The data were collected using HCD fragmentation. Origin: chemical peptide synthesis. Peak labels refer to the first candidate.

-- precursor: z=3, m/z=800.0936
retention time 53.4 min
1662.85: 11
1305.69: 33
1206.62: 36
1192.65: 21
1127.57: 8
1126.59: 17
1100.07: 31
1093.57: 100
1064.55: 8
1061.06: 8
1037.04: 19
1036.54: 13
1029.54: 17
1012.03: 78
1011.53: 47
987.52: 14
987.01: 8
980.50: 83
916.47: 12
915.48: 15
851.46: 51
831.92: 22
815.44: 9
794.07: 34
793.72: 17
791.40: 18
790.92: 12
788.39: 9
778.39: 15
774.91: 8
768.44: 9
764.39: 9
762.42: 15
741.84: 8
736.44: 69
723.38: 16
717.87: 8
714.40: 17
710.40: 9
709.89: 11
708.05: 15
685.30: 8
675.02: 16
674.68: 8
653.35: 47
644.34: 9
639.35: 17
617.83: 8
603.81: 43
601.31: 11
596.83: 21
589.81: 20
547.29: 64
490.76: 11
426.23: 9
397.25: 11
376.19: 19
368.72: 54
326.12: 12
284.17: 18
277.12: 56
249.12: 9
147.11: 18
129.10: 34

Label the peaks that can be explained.
| m/z | ion |
|---|---|
| 147.11 | y1 +K |
| 284.17 | y2 +H |
| 397.25 | y3 +L |
| 736.44 | y6 +PLE |
| 368.72 | y6++ |
| 851.46 | y7 +D |
| 426.23 | y7++ |
| 980.50 | y8 +E |
| 490.76 | y8++ |
| 1093.57 | y9 +L |
| 547.29 | y9++ |
| 1192.65 | y10 +V |
| 596.83 | y10++ |
| 1064.55 | y18++ |
| 1100.07 | y19++ +A |
| 601.31 | b6 |
| 714.40 | b7 +L |
| 815.44 | b8 +T |
| 1206.62 | b11 +YDL |
| 603.81 | b11++ |
| 1305.69 | b12 +V |
| 653.35 | b12++ |
| 709.89 | b13++ +L |
| 1662.85 | b15 +ED |
| 831.92 | b15++ |
| 1126.59 | b20++ |
| 129.10 | y1-H2O |
| 644.34 | b12-H2O++ |

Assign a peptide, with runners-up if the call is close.
1) AKAAC(cam)VLTYDLVLEDPLELHK (0.99)

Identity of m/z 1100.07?
The peak at m/z 1100.07 is the ion y19++, which here means the last 19 residues (AACVLTYDLVLEDPLELHK), charge 2+.

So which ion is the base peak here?
The peak at m/z 1093.57 is the ion y9, which here means the last 9 residues (LEDPLELHK), charge 1+.

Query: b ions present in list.
b6, b7, b8, b11, b12, b13, b15 and b20.